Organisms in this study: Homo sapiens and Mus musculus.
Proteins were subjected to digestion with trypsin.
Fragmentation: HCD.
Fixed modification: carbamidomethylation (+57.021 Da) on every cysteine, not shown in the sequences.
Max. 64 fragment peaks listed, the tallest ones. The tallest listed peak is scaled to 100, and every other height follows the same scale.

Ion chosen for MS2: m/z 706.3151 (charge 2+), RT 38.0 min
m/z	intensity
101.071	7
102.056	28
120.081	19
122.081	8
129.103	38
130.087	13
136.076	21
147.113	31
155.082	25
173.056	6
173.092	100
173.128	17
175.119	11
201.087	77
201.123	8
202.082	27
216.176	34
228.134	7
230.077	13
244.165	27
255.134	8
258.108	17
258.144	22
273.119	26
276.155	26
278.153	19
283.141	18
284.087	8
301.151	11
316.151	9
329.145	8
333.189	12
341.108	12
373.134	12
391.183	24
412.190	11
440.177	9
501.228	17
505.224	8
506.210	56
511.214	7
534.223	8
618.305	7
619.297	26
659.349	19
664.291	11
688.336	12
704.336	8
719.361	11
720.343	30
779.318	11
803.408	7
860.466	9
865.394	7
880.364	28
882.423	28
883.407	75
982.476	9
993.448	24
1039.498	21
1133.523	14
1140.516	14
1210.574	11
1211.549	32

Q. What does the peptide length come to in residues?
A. Residue count: 13.

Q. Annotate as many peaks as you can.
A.
y1 147.113
y2 276.155
y3 391.183
y4 506.210
y5 619.297
y6 720.343
y7 883.407
y8 982.476
y9 1039.498
y11 1211.549
b2 201.087
b3 258.108
b4 373.134
y1-H2O 129.103
y1-NH3 130.087
y2-H2O 258.144
y7-H2O 865.394
b6-H2O 511.214
a2 173.092
int GD 173.056
int GDG 230.077
int GDGV 329.145
imm(E) 102.056
imm(Y) 136.076

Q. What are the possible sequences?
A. AEGDGVYTLN[Deamidated]DEK
Certainty: firm
Alternative assignments: n/a